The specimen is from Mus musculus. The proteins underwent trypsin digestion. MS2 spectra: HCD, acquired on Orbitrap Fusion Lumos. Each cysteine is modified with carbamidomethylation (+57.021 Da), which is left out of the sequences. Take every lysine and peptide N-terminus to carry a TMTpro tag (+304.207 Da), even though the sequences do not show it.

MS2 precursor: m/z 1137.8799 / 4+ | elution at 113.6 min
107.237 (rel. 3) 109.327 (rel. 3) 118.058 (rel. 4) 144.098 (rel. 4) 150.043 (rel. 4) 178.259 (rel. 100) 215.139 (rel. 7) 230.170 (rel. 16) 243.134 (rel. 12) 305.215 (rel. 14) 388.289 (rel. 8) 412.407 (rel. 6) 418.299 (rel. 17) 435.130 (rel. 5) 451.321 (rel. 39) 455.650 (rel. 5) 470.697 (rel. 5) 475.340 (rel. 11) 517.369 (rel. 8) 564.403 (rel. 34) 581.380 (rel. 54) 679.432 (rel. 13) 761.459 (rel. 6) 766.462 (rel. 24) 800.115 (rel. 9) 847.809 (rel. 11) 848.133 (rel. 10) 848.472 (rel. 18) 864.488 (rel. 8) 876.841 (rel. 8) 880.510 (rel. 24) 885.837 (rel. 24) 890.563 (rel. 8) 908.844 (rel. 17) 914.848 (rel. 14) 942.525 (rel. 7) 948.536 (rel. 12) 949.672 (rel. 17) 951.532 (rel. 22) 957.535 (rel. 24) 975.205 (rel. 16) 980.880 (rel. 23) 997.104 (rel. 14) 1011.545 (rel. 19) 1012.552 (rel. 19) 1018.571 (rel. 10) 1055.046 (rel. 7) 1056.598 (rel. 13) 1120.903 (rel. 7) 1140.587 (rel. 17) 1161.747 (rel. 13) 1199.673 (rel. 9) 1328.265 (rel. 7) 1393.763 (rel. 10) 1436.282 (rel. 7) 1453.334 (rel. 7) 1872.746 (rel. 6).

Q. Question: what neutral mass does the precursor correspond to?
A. 4547.490 Da; that is (m/z − 1.00728) times 4.

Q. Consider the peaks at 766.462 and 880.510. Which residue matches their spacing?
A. The gap equals 114.048 and corresponds to asparagine (N), which has a residue mass of 114.043.

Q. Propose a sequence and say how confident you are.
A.
#1 IVKPN[Deamidated]GEKPDEFESGISQALLELEMNSDLK (98%)

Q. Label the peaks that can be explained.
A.
ion	m/z
y(1)	451.321
y(2)	564.403
y(3)	679.432
y(4)	766.462
y(5)	880.510
y(6)	1011.545
y(7)	1140.587
b(1)	418.299
b(2)	517.369
b(3)	949.672
b(3)++	475.340
b(5)	1161.747
b(5)++	581.380
b(8)++	890.563
b(15)+++	847.809
b(19)+++	980.880
b(20)+++	1018.571
int LE-CO	215.139
int LE	243.134
cleaved tag	305.215
y(6) isotope	1012.552

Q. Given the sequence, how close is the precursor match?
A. m/z calculated: 1137.8779. Resulting error: +1.7 ppm.

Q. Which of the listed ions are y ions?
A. y1, y2, y3, y4, y5, y6 and y7.

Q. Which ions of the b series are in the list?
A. b1, b2, b3, b5, b8, b15, b19 and b20.

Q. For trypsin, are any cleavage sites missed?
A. No missed cleavages.